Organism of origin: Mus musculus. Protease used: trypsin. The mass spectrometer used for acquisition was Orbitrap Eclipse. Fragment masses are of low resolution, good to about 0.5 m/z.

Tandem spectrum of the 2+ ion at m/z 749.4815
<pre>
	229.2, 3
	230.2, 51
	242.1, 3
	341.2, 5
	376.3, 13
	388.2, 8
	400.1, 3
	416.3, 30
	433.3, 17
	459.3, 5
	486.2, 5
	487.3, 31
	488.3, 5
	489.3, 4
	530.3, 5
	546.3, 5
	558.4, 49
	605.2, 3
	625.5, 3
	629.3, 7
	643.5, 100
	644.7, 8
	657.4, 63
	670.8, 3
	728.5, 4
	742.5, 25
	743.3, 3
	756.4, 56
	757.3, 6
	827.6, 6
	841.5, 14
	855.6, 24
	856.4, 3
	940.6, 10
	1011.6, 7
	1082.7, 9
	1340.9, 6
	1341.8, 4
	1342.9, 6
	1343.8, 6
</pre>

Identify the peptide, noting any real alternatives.
(tmt)-WAAVVVPLGK(tmt), secure

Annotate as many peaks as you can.
643.5 = y4 | 657.4 = b4 | 756.4 = b5 | 558.4 = b3 | 487.3 = b2 | 416.3 = b1 | 742.5 = y5 | 855.6 = b6 | 433.3 = y2 | 841.5 = y6 | 376.3 = y1 | 940.6 = y7 | 1082.7 = y9 | 388.2 = a1 | 1011.6 = y8 | 629.3 = a4 | 757.3 = b5 13C | 827.6 = a6 | 546.3 = y3 | 459.3 = a2 | 530.3 = a3 | 488.3 = b2 13C | 728.5 = a5 | 743.3 = y5 13C | 856.4 = b6 13C | 625.5 = y4-H2O

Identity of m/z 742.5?
m/z 742.5 = y5; the last 5 residues (VPLGK), charge 1+.

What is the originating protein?
H-2 class I histocompatibility antigen, TLA(B) alpha chain (H2-T3, P14432), residues 270 to 279; number of other genes with the same peptide: 13.